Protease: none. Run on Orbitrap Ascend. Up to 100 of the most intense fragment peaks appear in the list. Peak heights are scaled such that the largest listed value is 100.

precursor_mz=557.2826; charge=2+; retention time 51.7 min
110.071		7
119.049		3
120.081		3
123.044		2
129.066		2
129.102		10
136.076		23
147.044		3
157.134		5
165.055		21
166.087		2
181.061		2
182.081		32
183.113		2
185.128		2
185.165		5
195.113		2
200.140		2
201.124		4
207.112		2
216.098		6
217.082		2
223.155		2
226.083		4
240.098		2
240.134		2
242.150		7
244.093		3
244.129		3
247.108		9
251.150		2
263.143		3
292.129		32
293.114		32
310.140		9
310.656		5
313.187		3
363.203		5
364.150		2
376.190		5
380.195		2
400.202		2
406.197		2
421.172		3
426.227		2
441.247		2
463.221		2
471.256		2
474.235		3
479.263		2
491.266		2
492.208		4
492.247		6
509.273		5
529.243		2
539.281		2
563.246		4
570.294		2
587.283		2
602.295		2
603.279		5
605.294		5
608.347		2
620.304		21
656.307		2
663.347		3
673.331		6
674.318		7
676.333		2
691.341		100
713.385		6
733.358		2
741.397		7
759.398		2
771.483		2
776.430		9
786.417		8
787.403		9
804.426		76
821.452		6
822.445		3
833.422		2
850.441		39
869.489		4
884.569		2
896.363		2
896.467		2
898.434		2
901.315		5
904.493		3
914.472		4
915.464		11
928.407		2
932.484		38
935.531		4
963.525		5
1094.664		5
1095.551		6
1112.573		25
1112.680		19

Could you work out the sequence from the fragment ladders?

Precursor m/z 557.2826 at 2+ works out to 1112.551 Da neutral mass.

b ladder from the N-terminus, baseline proton = 1.007:
b2 200.140: +199.133 = perhaps A + K (order unknown)
b3 363.203: +163.063 = Y
b4 492.247: +129.044 = E
b5 620.304: +128.057 = Q
b6 691.341: +71.037 = A
b7 804.426: +113.085 = L/I
b8 932.484: +128.058 = Q
End of the b ladder to MH+ - H2O: 163.06 = Y

The steps fix [199.133 Da]YEQALQY, where a mass stands for residues that they leave open. Mass does not tell L from I, so L stands for either.

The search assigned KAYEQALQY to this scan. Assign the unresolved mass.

199.133 = KA (calculated 199.132)
Total: 1112.550 Da calculated, 1112.551 Da from the precursor.

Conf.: near certain, 99%
Identified fragments:
182.081 y1
310.140 y2
200.140 b2
363.203 b3
492.247 b4
620.304 b5
310.656 b5 2+
691.341 b6
804.426 b7
932.484 b8
292.129 y2-H2O
293.114 y2-NH3
406.197 y3-NH3
605.294 y5-NH3
733.358 y6-H2O
183.113 b2-NH3
474.235 b4-H2O
602.295 b5-H2O
603.279 b5-NH3
673.331 b6-H2O
674.318 b6-NH3
786.417 b7-H2O
787.403 b7-NH3
914.472 b8-H2O
915.464 b8-NH3
663.347 a6
776.430 a7
904.493 a8
157.134 AL-CO internal
185.128 AL internal
242.150 LQ internal
313.187 QAL internal
364.150 AYE internal
421.172 YEQ internal
441.247 QALQ internal
492.208 AYEQ internal
136.076 imm Y
Apparently also in the isolation window: NEKVIEHIM/2 at m/z 556.79, with b2 244.093, y2 263.143, y3 400.202, b4 471.256, y4 529.243, b6 713.385, y6 741.397, b7 850.441, y7 869.489, b8 963.525